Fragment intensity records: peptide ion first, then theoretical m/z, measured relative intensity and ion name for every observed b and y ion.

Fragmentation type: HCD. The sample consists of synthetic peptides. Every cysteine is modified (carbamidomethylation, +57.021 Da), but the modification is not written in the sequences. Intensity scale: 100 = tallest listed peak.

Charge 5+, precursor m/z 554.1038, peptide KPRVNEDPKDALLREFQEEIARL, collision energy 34
132.102 = 1 "y1"
226.155 = 25 "b2"
236.666 = 3 "y4²⁺"
241.166 = 1 "b4²⁺"
288.203 = 4 "y2"
298.187 = 1 "b5²⁺"
355.533 = 1 "b9³⁺"
359.240 = 36 "y3"
362.709 = 4 "b6²⁺"
382.256 = 1 "b3"
393.875 = 2 "b10³⁺"
417.554 = 1 "b11³⁺"
420.222 = 100 "b7²⁺"
468.749 = 4 "b8²⁺"
472.324 = 34 "y4"
481.325 = 1 "b4"
503.272 = 2 "y8²⁺"
532.796 = 3 "b9²⁺"
544.978 = 1 "b14³⁺"
587.992 = 2 "b15³⁺"
590.309 = 2 "b10²⁺"
595.367 = 1 "b5"
601.367 = 18 "y5"
611.007 = 8 "y15³⁺"
625.828 = 2 "b11²⁺"
637.015 = 8 "b16³⁺"
643.358 = 59 "y16³⁺"
645.844 = 5 "y10²⁺"
679.701 = 8 "b17³⁺"
682.370 = 2 "b12²⁺"
702.386 = 13 "y11²⁺"
722.715 = 5 "b18³⁺"
724.410 = 1 "b6"
730.409 = 10 "y6"
738.912 = 1 "b13²⁺"
758.928 = 8 "y12²⁺"
765.729 = 2 "b19³⁺"
794.446 = 17 "y13²⁺"
839.437 = 16 "b7"
851.960 = 43 "y14²⁺"
858.468 = 1 "y7"
916.007 = 12 "y15²⁺"
936.490 = 1 "b8"
955.018 = 1 "b16²⁺"
1005.536 = 1 "y8"
1134.579 = 1 "y9"

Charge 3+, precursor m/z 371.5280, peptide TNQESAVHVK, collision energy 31
147.113 = 64 "y1"
192.124 = 21 "y3²⁺"
216.098 = 29 "b2"
241.658 = 9 "y4²⁺"
246.181 = 53 "y2"
277.176 = 14 "y5²⁺"
320.692 = 25 "y6²⁺"
383.240 = 100 "y3"
482.309 = 45 "y4"
553.346 = 37 "y5"
640.378 = 49 "y6"
769.420 = 16 "y7"

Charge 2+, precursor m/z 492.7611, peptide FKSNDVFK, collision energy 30
147.113 = 16 "y1"
276.171 = 18 "b2"
294.181 = 25 "y2"
296.640 = 1 "b5²⁺"
363.203 = 2 "b3"
393.250 = 9 "y3"
419.227 = 25 "y7²⁺"
508.277 = 4 "y4"
592.273 = 6 "b5"
622.320 = 5 "y5"
691.341 = 10 "b6"
709.352 = 100 "y6"
837.446 = 13 "y7"

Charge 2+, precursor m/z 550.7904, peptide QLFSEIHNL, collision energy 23
132.102 = 5 "y1"
242.150 = 39 "b2"
246.145 = 12 "y2"
356.685 = 4 "y6²⁺"
383.204 = 31 "y3"
389.218 = 13 "b3"
428.222 = 1 "b7²⁺"
430.219 = 53 "y7²⁺"
485.243 = 11 "b8²⁺"
486.761 = 2 "y8²⁺"
496.288 = 43 "y4"
605.293 = 2 "b5"
625.330 = 38 "y5"
712.362 = 96 "y6"
718.377 = 1 "b6"
855.436 = 4 "b7"
859.431 = 100 "y7"
972.515 = 7 "y8"

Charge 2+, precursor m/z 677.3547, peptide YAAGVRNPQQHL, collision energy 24
235.108 = 11 "b2"
269.161 = 62 "y2"
363.166 = 5 "b4"
397.219 = 8 "y3"
524.786 = 9 "y9²⁺"
543.278 = 8 "b10²⁺"
560.305 = 30 "y10²⁺"
595.823 = 5 "y11²⁺"
611.807 = 100 "b11²⁺"
618.336 = 6 "b6"
622.331 = 13 "y5"
732.379 = 18 "b7"
736.374 = 6 "y6"
892.475 = 9 "y7"
957.490 = 22 "b9"
1085.549 = 65 "b10"

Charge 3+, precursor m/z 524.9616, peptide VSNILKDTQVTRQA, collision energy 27
187.108 = 24 "b2"
218.114 = 2 "y2"
287.669 = 3 "y5²⁺"
301.151 = 11 "b3"
374.215 = 5 "y3"
414.235 = 5 "b4"
436.248 = 3 "b8²⁺"
475.262 = 32 "y4"
500.277 = 3 "b9²⁺"
523.783 = 15 "y9²⁺"
527.319 = 2 "b5"
574.331 = 26 "y5"
580.325 = 58 "y10²⁺"
636.867 = 27 "y11²⁺"
693.889 = 80 "y12²⁺"
702.389 = 5 "y6"
737.405 = 100 "y13²⁺"
770.441 = 2 "b7"
803.437 = 4 "y7"
871.488 = 2 "b8"
918.464 = 9 "y8"
999.547 = 5 "b9"
1046.559 = 5 "y9"
1159.643 = 2 "y10"